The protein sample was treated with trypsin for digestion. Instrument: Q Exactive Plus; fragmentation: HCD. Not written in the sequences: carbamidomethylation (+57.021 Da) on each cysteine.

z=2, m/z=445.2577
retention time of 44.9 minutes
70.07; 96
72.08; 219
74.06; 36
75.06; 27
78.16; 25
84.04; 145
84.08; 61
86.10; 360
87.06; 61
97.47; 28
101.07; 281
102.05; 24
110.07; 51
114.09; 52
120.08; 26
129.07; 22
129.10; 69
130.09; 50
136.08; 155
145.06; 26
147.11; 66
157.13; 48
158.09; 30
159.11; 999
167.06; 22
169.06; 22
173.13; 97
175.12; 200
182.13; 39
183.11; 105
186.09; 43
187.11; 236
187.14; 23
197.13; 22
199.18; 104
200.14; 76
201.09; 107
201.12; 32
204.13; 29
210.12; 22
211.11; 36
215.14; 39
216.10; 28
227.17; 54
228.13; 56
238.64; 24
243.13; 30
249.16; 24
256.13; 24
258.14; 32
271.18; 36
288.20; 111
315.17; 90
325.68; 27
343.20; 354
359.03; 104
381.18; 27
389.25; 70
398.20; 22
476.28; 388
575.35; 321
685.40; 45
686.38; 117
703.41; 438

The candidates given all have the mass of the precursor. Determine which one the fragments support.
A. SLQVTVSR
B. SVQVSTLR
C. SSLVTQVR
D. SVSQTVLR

B.

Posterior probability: 99%
Annotated peaks: 72.08 immonium V, 74.06 immonium T, 84.04 immonium Q-NH3, 86.10 immonium L/I, 101.07 immonium Q, 158.09 y1-NH3+, 159.11 a2+, 175.12 y1+, 187.11 b2+, 187.14 int TL-CO, 197.13 int TL-H2O, 200.14 int VQ-CO, 215.14 int TL, 228.13 int VQ, 238.64 y4++, 271.18 y2-NH3+, 288.20 y2+, 315.17 b3+, 343.20 y6-H2O++, 389.25 y3+, 476.28 y4+, 575.35 y5+, 685.40 y6-H2O+, 686.38 y6-NH3+, 703.41 y6+